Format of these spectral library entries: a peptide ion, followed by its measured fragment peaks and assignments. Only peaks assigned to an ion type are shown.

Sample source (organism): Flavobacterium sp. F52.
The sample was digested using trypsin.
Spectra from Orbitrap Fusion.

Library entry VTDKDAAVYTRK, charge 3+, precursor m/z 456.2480
404.262 / 18 (y3), 526.299 / 24 (y9 2+), 559.270 / 9 (b5), 567.324 / 100 (y4)
583.809 / 22 (y10 2+), 630.308 / 16 (b6), 634.333 / 47 (y11 2+), 666.390 / 34 (y5)
701.345 / 46 (b7), 737.429 / 16 (y6), 808.463 / 17 (y7), 923.490 / 18 (y8)
Conf.: secure

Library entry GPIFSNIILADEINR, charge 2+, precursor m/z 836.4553
268.168 / 13 (b3), 415.233 / 25 (b4), 502.266 / 16 (b5), 598.296 / 10 (b6-H2O)
599.283 / 21 (b6-NH3), 616.310 / 14 (b6), 646.314 / 26 (y5), 701.398 / 15 (a7)
712.363 / 56 (b7-NH3), 717.352 / 77 (y6), 729.391 / 35 (b7), 825.447 / 14 (b8-NH3)
827.448 / 15 (precursor-H2O 2+), 827.949 / 24 (precursor-NH3 2+), 830.432 / 95 (y7), 842.469 / 20 (b8)
943.518 / 100 (y8), 1056.602 / 26 (y9), 1170.655 / 13 (y10), 1257.686 / 11 (y11)
Conf.: secure

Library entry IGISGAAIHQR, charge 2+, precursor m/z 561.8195
303.177 / 3 (y2), 353.216 / 2 (b4-H2O), 371.227 / 3 (b4), 376.710 / 3 (y7 2+)
420.226 / 19 (y8 2+), 423.208 / 5 (y3-NH3), 440.234 / 18 (y3), 467.767 / 4 (y9-H2O 2+)
468.257 / 2 (y9-NH3 2+), 476.769 / 8 (y9 2+), 496.271 / 2 (y10-H2O 2+), 505.279 / 10 (y10 2+)
536.297 / 2 (y4-NH3), 542.331 / 2 (a7), 552.816 / 2 (precursor-H2O 2+), 553.319 / 16 (y4)
570.324 / 2 (b7), 624.354 / 29 (y5), 695.394 / 16 (y6), 735.386 / 4 (y7-NH3)
752.413 / 53 (y7), 822.418 / 7 (y8-NH3), 839.446 / 100 (y8), 952.530 / 4 (y9)
992.533 / 2 (y10-NH3), 1009.549 / 27 (y10)
Conf.: secure

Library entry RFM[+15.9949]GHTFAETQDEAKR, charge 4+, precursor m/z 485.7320
323.148 / 30 (b5 2+), 364.669 / 22 (b6-H2O 2+), 365.180 / 21 (y6-NH3 2+), 373.676 / 33 (b6 2+)
374.250 / 73 (y3), 415.209 / 25 (y7-H2O 2+), 424.216 / 24 (y7 2+), 438.202 / 28 (b7-H2O 2+)
447.207 / 35 (b7 2+), 482.722 / 65 (b8 2+), 503.295 / 45 (y4), 508.228 / 21 (b4)
515.243 / 26 (y9-H2O 2+), 547.245 / 37 (b9 2+), 588.766 / 25 (b10-H2O 2+), 589.256 / 64 (b10-NH3 2+)
618.317 / 100 (y5), 645.288 / 26 (b5), 729.357 / 38 (y6-NH3)
Conf.: secure